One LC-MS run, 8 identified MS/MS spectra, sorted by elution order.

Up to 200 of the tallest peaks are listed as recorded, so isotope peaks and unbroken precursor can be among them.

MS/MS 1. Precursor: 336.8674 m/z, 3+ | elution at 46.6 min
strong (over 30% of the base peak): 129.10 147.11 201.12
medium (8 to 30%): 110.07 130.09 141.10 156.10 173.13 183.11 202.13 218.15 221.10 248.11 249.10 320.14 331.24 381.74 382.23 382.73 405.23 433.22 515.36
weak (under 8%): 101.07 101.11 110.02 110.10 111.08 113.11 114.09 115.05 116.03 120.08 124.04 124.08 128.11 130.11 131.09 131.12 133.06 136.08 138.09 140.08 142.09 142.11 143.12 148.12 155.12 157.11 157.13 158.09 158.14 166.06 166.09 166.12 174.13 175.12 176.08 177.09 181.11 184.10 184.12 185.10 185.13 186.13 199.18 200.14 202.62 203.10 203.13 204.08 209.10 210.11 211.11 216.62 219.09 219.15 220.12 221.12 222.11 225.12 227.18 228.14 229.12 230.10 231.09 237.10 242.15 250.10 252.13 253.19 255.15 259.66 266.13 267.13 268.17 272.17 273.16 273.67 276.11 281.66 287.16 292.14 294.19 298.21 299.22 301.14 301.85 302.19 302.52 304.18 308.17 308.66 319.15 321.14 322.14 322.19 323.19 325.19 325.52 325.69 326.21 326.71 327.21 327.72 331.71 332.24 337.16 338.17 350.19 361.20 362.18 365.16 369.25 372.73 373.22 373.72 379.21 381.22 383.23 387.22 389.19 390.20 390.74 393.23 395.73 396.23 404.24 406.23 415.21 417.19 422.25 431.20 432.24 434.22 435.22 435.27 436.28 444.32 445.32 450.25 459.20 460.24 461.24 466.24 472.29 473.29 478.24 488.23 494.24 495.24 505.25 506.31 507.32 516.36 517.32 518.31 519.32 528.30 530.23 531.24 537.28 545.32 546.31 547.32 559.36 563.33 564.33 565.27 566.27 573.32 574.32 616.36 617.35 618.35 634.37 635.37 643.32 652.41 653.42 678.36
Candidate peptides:
  DIQHAILAK (secure, 99%)
Theoretical neutral mass: 1007.5764 Da
Explained intensity: 55%
Annotation: 101.07 immonium Q | 101.11 immonium K | 110.07 immonium H | 111.08 immonium H 13C | 129.10 y1-H2O | 130.09 y1-NH3 | 130.11 y1-H2O 13C | 131.09 y1-NH3 13C | 147.11 y1 | 148.12 y1 13C | 157.13 AI-CO internal | 158.14 AI-CO internal 13C | 166.12 y3 2+ | 181.11 HA-CO internal | 185.13 AI internal | 186.13 AI internal 13C | 199.18 IL-CO internal | 200.14 y2-H2O | 201.12 a2 | 202.13 a2 13C | 203.13 a2 13C2 | 209.10 HA internal | 210.11 HA internal 13C | 211.11 b2-H2O | 218.15 y2 | 219.15 y2 13C | 227.18 IL internal | 229.12 b2 | 242.15 IQ internal | 266.13 QH internal | 267.13 QH internal 13C | 298.21 AIL internal | 299.22 AIL internal 13C | 322.19 HAI internal | 323.19 HAI internal 13C | 326.71 y6 2+ | 327.21 y6 2+ 13C | 327.72 y6 2+ 13C2 | 331.24 y3 | 332.24 y3 13C | 337.16 QHA internal | 338.17 QHA internal 13C | 369.25 AILA internal | 379.21 IQH internal | 382.23 y7-NH3 2+ | 382.73 y7-NH3 2+ 13C | 383.23 y7-NH3 2+ 13C2 | 387.22 b7-H2O 2+ | 390.74 y7 2+ | 435.27 HAIL internal | 436.28 HAIL internal 13C | 444.32 y4 | 445.32 y4 13C | 450.25 IQHA internal | 466.24 a4 | 494.24 b4 | 495.24 b4 13C | 515.36 y5 | 516.36 y5 13C | 537.28 a5 | 565.27 b5 | 566.27 b5 13C | 652.41 y6 | 653.42 y6 13C | 678.36 b6

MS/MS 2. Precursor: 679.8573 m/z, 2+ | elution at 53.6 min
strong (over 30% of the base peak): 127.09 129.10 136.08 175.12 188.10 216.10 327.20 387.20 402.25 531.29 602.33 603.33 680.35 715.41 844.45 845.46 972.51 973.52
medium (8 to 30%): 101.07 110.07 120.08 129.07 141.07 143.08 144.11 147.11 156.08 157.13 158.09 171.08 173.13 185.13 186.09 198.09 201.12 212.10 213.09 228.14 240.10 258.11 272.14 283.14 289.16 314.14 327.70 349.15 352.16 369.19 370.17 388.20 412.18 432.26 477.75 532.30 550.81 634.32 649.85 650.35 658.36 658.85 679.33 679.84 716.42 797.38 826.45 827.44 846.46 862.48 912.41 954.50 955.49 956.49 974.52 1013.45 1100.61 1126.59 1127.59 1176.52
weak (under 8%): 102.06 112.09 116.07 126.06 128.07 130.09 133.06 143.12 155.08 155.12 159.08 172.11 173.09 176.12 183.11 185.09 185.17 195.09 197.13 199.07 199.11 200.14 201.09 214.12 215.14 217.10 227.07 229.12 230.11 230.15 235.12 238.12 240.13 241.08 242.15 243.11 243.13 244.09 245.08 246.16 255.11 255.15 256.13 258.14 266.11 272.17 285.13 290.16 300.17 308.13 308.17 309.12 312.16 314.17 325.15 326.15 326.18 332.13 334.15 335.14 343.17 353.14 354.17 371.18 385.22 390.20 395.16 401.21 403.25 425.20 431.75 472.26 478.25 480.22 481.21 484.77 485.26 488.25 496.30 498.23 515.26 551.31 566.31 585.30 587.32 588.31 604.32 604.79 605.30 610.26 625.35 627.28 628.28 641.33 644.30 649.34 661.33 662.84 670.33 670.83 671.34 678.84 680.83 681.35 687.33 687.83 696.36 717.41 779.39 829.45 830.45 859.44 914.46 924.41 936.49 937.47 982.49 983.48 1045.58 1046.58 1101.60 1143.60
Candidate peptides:
  [+43.0058]-NTKQEIAEINR (probable, 90%)
  NTK[+43.0058]QEIAEINR (outside chance, 10%)
Positional isomers that this scan does not fully resolve.
Theoretical neutral mass: 1357.6950 Da
Explained intensity: 46%
Annotation (first sequence): 101.07 immonium Q | 102.06 immonium E | 112.09 immonium R-NH3 | 157.13 IA-CO internal | 158.09 y1-NH3 | 173.09 AE-CO internal | 175.12 y1 | 176.12 y1 13C | 185.13 IA internal | 200.14 IN-CO internal | 201.09 AE internal | 215.14 EI-CO internal | 228.14 IN internal | 230.11 QE-CO internal | 230.15 TK internal | 240.10 QE-H2O internal | 243.13 EI internal | 258.11 QE internal | 272.14 y2-NH3 | 289.16 y2 | 290.16 y2 13C | 314.17 EIA internal | 369.19 b3-H2O | 370.17 b3-NH3 | 385.22 y3-NH3 | 387.20 b3 | 388.20 b3 13C | 402.25 y3 | 403.25 y3 13C | 477.75 y8-H2O 2+ | 478.25 y8-H2O 2+ 13C | 498.23 b4-NH3 | 515.26 b4 | 531.29 y4 | 532.30 y4 13C | 550.81 y9 2+ | 551.31 y9 2+ 13C | 585.30 y5-NH3 | 602.33 y5 | 603.33 y5 13C | 627.28 b5-NH3 | 628.28 b5-NH3 13C | 644.30 b5 | 671.34 precursor-NH3 2+ | 715.41 y6 | 826.45 y7-H2O | 844.45 y7 | 845.46 y7 13C | 846.46 y7 13C2 | 954.50 y8-H2O | 955.49 y8-NH3 | 956.49 y8-NH3 13C | 972.51 y8 | 973.52 y8 13C | 974.52 y8 13C2 | 1100.61 y9

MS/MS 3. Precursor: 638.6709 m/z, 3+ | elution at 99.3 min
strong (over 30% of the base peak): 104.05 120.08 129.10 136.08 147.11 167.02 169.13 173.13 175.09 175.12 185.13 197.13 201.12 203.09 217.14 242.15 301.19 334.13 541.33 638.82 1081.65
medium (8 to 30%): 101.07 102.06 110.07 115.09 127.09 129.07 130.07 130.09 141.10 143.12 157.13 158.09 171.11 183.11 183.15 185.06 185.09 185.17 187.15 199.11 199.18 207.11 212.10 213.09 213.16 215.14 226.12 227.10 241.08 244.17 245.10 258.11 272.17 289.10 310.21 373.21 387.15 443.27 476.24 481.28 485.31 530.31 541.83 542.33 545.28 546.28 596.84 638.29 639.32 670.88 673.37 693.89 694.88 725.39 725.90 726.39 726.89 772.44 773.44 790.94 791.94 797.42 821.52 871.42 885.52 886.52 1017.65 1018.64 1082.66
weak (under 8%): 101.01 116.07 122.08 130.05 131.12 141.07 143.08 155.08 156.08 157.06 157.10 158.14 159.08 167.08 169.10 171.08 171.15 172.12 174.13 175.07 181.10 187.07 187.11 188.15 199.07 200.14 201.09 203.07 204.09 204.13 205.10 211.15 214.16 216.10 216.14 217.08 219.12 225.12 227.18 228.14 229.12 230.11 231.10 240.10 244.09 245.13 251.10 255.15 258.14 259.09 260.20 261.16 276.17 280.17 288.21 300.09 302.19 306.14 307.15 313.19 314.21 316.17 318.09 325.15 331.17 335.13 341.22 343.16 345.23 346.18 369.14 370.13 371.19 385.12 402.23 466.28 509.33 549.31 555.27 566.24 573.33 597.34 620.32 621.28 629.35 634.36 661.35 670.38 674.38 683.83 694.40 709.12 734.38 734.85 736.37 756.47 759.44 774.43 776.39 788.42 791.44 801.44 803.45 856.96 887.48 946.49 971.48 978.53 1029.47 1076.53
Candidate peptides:
  MAMLQEEPVIVKPM[+15.9949]PGK (secure, 99%)
Theoretical neutral mass: 1912.9824 Da
Explained intensity: 39%
Annotation: 101.07 immonium Q | 102.06 immonium E | 104.05 immonium M | 129.10 y1-H2O | 130.09 y1-NH3 | 147.11 y1 | 175.09 a2 | 187.11 y2-NH3 | 203.09 b2 | 204.09 b2 13C | 204.13 y2 | 216.10 y4-NH3 2+ | 301.19 y3 | 302.19 y3 13C | 310.21 PVI internal | 316.17 AML internal | 334.13 b3 | 335.13 b3 13C | 369.14 QEE-H2O internal | 371.19 LQE internal | 387.15 QEE internal | 443.27 y8 2+ | 481.28 y5-CH4SO | 509.33 y10-CH4SO 2+ | 541.33 y10 2+ | 541.83 y10 2+ 13C | 542.33 y10 2+ 13C2 | 545.28 y5 | 546.28 y5 13C | 596.84 y11-H2O 2+ | 597.34 y11-H2O 2+ 13C | 673.37 y6 | 674.38 y6 13C | 725.39 y13-H2O 2+ | 725.90 y13-NH3 2+ | 726.39 y13-NH3 2+ 13C | 726.89 y13-NH3 2+ 13C2 | 772.44 y7 | 773.44 y7 13C | 790.94 y14 2+ | 791.44 y14 2+ 13C | 791.94 y14 2+ 13C2 | 821.52 y8-CH4SO | 885.52 y8 | 886.52 y8 13C | 1017.65 y10-CH4SO | 1029.47 b9 | 1081.65 y10 | 1082.66 y10 13C

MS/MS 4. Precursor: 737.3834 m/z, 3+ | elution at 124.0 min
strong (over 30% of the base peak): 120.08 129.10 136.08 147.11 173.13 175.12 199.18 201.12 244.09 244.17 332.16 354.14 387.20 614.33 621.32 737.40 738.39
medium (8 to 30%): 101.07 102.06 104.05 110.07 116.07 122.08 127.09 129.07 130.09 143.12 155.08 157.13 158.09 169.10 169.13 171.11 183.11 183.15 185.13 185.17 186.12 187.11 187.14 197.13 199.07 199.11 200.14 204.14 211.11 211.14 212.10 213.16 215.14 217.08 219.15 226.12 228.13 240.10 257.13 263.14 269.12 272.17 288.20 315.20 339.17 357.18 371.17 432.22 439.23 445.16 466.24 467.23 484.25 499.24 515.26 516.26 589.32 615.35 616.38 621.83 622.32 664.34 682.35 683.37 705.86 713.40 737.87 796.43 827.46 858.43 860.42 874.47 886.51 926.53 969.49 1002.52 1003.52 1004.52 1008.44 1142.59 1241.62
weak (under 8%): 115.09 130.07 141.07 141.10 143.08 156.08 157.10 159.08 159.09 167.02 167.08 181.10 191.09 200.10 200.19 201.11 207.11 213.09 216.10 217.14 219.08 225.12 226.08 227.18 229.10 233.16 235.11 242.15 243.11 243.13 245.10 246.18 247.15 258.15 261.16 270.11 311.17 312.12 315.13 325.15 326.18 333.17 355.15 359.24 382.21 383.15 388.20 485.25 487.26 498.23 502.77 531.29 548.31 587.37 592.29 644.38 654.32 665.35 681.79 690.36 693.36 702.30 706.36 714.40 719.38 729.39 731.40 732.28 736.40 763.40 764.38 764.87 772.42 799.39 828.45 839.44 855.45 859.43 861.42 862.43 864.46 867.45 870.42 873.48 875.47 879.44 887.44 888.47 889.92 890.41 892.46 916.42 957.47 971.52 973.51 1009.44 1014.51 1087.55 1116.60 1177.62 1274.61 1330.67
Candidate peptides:
  QQNLPTVTSPGNLM[+15.9949]VVQPDR (secure, 99%)
Theoretical neutral mass: 2209.1161 Da
Explained intensity: 27%
Annotation: 101.07 a1 | 104.05 immonium M | 158.09 y1-NH3 | 175.12 y1 | 240.10 b2-NH3 | 257.13 b2 | 269.12 PGN internal | 354.14 b3-NH3 | 355.15 b3-NH3 13C | 371.17 b3 | 382.21 PGNL internal | 387.20 y3 | 388.20 y3 13C | 466.24 b4-H2O | 467.23 b4-NH3 | 484.25 b4 | 487.26 y8 2+ | 498.23 y4-NH3 | 515.26 y4 | 516.26 y4 13C | 589.32 y11-CH4SO 2+ | 614.33 y5 | 621.32 y11 2+ | 621.83 y11 2+ 13C | 664.34 b6-H2O | 682.35 b6 | 713.40 y6 | 714.40 y6 13C | 764.38 b7-NH3 | 796.43 y7-CH4SO | 860.42 y7 | 861.42 y7 13C | 862.43 y7 13C2 | 864.46 b8-H2O | 969.49 b9 | 973.51 y8 | 1087.55 y9 | 1241.62 y11

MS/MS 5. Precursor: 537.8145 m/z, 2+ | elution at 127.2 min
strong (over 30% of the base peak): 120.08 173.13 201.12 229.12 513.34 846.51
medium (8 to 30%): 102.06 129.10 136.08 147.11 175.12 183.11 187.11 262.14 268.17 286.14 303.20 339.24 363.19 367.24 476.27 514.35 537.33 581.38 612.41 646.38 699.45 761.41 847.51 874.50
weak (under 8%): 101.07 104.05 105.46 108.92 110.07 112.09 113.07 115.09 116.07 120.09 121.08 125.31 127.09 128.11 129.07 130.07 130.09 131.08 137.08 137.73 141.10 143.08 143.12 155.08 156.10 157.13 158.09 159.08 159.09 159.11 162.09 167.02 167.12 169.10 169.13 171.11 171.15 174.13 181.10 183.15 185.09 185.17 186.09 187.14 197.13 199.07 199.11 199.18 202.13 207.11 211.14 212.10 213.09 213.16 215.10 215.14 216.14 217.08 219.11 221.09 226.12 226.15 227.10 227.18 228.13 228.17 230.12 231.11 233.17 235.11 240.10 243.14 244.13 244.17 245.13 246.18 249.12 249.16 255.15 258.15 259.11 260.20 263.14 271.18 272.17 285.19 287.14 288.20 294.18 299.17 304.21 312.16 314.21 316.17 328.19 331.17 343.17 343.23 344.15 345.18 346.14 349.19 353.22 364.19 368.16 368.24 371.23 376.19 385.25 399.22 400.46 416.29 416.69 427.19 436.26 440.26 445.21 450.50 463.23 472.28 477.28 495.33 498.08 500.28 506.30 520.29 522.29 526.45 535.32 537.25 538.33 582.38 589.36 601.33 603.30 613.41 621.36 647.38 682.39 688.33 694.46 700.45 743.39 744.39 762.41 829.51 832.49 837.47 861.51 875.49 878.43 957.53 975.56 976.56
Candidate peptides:
  VEFSVPLGVK (secure, 99%)
Theoretical neutral mass: 1073.6121 Da
Explained intensity: 54%
Annotation: 102.06 immonium E | 120.08 immonium F | 121.08 immonium F 13C | 129.10 y1-H2O | 130.09 y1-NH3 | 143.12 LG-CO internal | 147.11 y1 | 159.11 SV-CO internal | 169.10 SV-H2O internal | 169.13 VP-CO internal | 171.11 LG internal | 183.15 PL-CO internal | 187.11 SV internal | 197.13 VP internal | 201.12 a2 | 202.13 a2 13C | 207.11 FS-CO internal | 211.14 PL internal | 228.17 y2-H2O | 229.12 b2 | 230.12 b2 13C | 235.11 FS internal | 246.18 y2 | 268.17 PLG internal | 303.20 y3 | 304.21 y3 13C | 367.24 VPLG internal | 368.24 VPLG internal 13C | 376.19 b3 | 416.29 y4 | 445.21 b4-H2O | 513.34 y5 | 514.35 y5 13C | 612.41 y6 | 699.45 y7 | 700.45 y7 13C | 846.51 y8 | 847.51 y8 13C | 975.56 y9 | 976.56 y9 13C

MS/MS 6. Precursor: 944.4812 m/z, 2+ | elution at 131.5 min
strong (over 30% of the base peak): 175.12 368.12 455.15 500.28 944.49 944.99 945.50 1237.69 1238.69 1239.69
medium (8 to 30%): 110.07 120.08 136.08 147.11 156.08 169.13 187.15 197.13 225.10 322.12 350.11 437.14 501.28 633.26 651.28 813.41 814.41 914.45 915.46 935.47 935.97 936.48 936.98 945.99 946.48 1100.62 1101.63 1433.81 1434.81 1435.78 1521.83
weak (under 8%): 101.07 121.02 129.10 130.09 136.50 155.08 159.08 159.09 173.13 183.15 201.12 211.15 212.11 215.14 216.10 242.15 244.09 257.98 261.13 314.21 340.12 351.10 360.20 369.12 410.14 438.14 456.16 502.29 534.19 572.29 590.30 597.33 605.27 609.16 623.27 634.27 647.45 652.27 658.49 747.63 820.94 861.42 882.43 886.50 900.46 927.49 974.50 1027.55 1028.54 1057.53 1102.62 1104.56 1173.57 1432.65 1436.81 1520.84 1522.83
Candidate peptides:
  DN[+0.9840]HSPVPIITPTDPIDR (secure, 99%)
Theoretical neutral mass: 1886.9374 Da
Explained intensity: 58%
Annotation: 110.07 immonium H | 169.13 PV-CO internal | 175.12 y1 | 183.15 PI-CO internal | 187.15 IT-CO internal | 197.13 PV internal | 211.15 PI internal | 215.14 IT internal | 225.10 HS internal | 340.12 a3 | 350.11 b3-H2O | 351.10 b3-NH3 | 368.12 b3 | 369.12 b3 13C | 437.14 b4-H2O | 438.14 b4-H2O 13C | 455.15 b4 | 456.16 b4 13C | 500.28 y4 | 501.28 y4 13C | 502.29 y4 13C2 | 534.19 b5-H2O | 633.26 b6-H2O | 634.27 b6-H2O 13C | 651.28 b6 | 813.41 y7 | 814.41 y7 13C | 820.94 y15-NH3 2+ | 861.42 b8 | 914.45 y8 | 935.47 precursor-H2O 2+ | 935.97 precursor-H2O 2+ 13C | 974.50 b9 | 1027.55 y9 | 1057.53 b10-H2O | 1237.69 y11 | 1238.69 y11 13C | 1239.69 y11 13C2 | 1433.81 y13 | 1434.81 y13 13C | 1520.84 y14

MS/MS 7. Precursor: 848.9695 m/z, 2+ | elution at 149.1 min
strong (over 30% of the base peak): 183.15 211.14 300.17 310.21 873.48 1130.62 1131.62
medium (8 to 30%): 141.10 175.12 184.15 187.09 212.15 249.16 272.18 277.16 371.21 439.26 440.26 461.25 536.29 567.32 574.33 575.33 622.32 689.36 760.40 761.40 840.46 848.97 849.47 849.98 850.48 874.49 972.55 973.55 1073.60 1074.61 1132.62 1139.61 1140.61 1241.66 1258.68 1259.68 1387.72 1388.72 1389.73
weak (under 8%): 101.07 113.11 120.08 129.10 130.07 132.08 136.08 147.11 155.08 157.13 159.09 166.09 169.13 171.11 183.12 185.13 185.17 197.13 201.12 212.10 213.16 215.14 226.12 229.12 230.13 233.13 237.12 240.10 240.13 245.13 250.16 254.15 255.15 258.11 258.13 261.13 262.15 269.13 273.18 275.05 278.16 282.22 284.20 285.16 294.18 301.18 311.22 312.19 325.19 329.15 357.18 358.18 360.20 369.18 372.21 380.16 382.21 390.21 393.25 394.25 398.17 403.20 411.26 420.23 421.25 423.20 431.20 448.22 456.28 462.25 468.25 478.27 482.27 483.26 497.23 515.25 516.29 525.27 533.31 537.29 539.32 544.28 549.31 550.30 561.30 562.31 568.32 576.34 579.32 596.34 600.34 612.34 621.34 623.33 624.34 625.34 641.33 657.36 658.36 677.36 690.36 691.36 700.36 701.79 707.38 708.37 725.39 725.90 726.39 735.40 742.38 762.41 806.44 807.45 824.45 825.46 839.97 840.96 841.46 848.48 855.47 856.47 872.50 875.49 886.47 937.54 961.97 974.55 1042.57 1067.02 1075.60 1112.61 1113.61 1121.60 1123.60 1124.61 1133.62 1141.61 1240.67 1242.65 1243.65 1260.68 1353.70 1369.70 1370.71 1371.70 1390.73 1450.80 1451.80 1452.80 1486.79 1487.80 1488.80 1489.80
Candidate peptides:
  PLVEQGTVLADIAQSR (secure, 99%)
Theoretical neutral mass: 1695.9155 Da
Explained intensity: 62%
Annotation: 101.07 immonium Q | 157.13 LA-CO internal | 175.12 y1 | 183.12 TV-H2O internal | 183.15 a2 | 184.15 a2 13C | 185.13 LA internal | 185.17 LV-CO internal | 201.12 TV internal | 211.14 b2 | 212.15 b2 13C | 213.16 LV internal | 229.12 VE internal | 245.13 y2-NH3 | 262.15 y2 | 282.22 a3 | 284.20 VLA internal | 310.21 b3 | 311.22 b3 13C | 357.18 VEQ internal | 358.18 VEQ internal 13C | 411.26 a4 | 421.25 b4-H2O | 439.26 b4 | 440.26 b4 13C | 461.25 y4 | 462.25 y4 13C | 478.27 y9-NH3 2+ | 539.32 a5 | 549.31 b5-H2O | 567.32 b5 | 568.32 b5 13C | 574.33 y5 | 575.33 y5 13C | 576.34 y5 13C2 | 596.34 a6 | 624.34 b6 | 625.34 b6 13C | 689.36 y6 | 690.36 y6 13C | 691.36 y6 13C2 | 707.38 b7-H2O | 708.37 b7-H2O 13C | 725.39 b7 | 742.38 y7-H2O | 760.40 y7 | 761.40 y7 13C | 806.44 b8-H2O | 807.45 b8-H2O 13C | 824.45 b8 | 825.46 b8 13C | 839.97 precursor-H2O 2+ | 840.46 precursor-NH3 2+ | 840.96 precursor-NH3 2+ 13C | 841.46 precursor-NH3 2+ 13C2 | 848.97 precursor 2+ | 855.47 y8-H2O | 873.48 y8 | 874.49 y8 13C | 875.49 y8 13C2 | 937.54 b9 | 972.55 y9 | 973.55 y9 13C | 974.55 y9 13C2 | 1073.60 y10 | 1074.61 y10 13C | 1075.60 y10 13C2 | 1112.61 y11-H2O | 1113.61 y11-H2O 13C | 1123.60 b11 | 1124.61 b11 13C | 1130.62 y11 | 1131.62 y11 13C | 1132.62 y11 13C2 | 1133.62 y11 13C3 | 1240.67 y12-H2O | 1241.66 y12-NH3 | 1242.65 y12-NH3 13C | 1243.65 y12-NH3 13C2 | 1258.68 y12 | 1259.68 y12 13C | 1260.68 y12 13C2 | 1369.70 y13-H2O | 1370.71 y13-H2O 13C | 1387.72 y13 | 1388.72 y13 13C | 1389.73 y13 13C2 | 1390.73 y13 13C3 | 1486.79 y14 | 1487.80 y14 13C | 1488.80 y14 13C2 | 1489.80 y14 13C3

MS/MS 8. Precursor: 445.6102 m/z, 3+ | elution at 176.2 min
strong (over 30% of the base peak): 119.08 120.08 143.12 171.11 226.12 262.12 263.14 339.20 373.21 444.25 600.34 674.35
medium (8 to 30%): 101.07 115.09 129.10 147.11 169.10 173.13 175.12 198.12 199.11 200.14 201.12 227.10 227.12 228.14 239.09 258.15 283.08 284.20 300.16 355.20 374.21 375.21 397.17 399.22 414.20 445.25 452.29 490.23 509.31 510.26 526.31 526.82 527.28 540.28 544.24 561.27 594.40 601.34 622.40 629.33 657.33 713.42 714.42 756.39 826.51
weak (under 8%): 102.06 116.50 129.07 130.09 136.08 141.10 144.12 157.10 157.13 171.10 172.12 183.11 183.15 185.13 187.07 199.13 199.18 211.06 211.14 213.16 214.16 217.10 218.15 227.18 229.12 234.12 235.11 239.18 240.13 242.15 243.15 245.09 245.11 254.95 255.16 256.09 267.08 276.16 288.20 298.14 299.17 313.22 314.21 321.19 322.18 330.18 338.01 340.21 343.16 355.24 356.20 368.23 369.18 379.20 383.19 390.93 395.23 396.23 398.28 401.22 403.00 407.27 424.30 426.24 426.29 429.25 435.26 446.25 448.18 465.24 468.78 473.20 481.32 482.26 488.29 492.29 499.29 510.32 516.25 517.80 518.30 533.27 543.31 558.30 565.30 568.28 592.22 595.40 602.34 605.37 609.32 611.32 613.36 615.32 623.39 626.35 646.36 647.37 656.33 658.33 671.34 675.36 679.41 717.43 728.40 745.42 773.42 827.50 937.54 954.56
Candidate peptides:
  GLLPQLLGVAPEK (probable, 85%)
  GLIPQLIGVAPEK (outside chance, 10%)
Mass alone cannot separate the I and L versions.
Theoretical neutral mass: 1333.7969 Da
Explained intensity: 41%
Annotation (first sequence): 101.07 immonium Q | 102.06 immonium E | 129.10 y1-H2O | 130.09 y1-NH3 | 143.12 a2 | 144.12 a2 13C | 147.11 y1 | 171.11 b2 | 172.12 b2 13C | 228.14 GVA internal | 258.15 y2-H2O | 276.16 y2 | 284.20 b3 | 298.14 APE internal | 339.20 LPQ internal | 340.21 LPQ internal 13C | 355.20 y3-H2O | 355.24 QLL internal | 356.20 y3-H2O 13C | 373.21 y3 | 374.21 y3 13C | 426.24 y4-H2O | 452.29 LLPQ internal | 468.78 y9-H2O 2+ | 481.32 a5 | 492.29 b5-NH3 | 509.31 b5 | 517.80 y10-NH3 2+ | 518.30 y10-NH3 2+ 13C | 526.31 y10 2+ | 526.82 y10 2+ 13C | 543.31 y5 | 594.40 a6 | 595.40 a6 13C | 600.34 y6 | 601.34 y6 13C | 602.34 y6 13C2 | 605.37 b6-NH3 | 622.40 b6 | 623.39 b6 13C | 713.42 y7 | 714.42 y7 13C | 826.51 y8 | 937.54 y9-NH3 | 954.56 y9

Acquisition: The sample under study is from Homo sapiens. Sample conditions: method: Q Exactive, LC-MS/MS. The digest was prepared with trypsin. Acquired with HCD fragmentation.